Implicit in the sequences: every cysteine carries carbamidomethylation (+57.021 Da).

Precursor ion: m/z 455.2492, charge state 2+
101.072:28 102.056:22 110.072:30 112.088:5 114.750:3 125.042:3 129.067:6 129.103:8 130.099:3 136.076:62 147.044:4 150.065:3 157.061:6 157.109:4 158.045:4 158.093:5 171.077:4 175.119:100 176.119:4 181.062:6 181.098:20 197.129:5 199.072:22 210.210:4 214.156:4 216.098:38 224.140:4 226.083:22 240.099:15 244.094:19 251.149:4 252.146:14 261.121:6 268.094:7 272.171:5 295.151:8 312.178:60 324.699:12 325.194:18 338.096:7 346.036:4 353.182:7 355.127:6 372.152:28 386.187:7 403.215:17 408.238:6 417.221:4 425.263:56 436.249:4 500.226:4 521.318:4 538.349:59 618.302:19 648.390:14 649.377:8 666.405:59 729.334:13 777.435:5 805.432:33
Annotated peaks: y1 = 175.119, y2 = 312.178, y3 = 425.263, y4 = 538.349, y5 = 666.405, b2 = 244.094, b3 = 372.152, y1-H2O = 157.109, y1-NH3 = 158.093, y2-NH3 = 295.151, y3-NH3 = 408.238, y4-NH3 = 521.318, y5-NH3 = 649.377, y5-NH3++ = 325.194, y6-H2O = 777.435, b2-H2O = 226.083, b3-NH3 = 355.127, a2 = 216.098, IH internal = 251.149, imm Q = 101.072, imm E = 102.056, imm H = 110.072, imm R-NH3 = 112.088
Rank 1: NEQLIHR
Estimated confidence: very strong
Mods: none | Chemical formula: C38H64N14O12 | Precursor error: +1.1 ppm | Matched intensity: 62% | Bond coverage: 5 of 6 | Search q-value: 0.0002 | From protein: Malate dehydrogenase (tca-15, Q7S1D6) | Position in protein: 216-222 | Species: Neurospora crassa | Residues the ladder does not order: N1-E2

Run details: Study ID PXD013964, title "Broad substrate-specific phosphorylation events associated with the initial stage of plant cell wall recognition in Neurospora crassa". Sample organism: Neurospora crassa. Recorded for this sample: strain: FGSC 2489; genotype: wild type; medium: Vogel's salts, pre-grown on 2% sucrose; treatment: cellobiose; dose: 0.5%; time: 2 minute. Proteolysis was carried out with trypsin. Mass spectrometer: Q Exactive.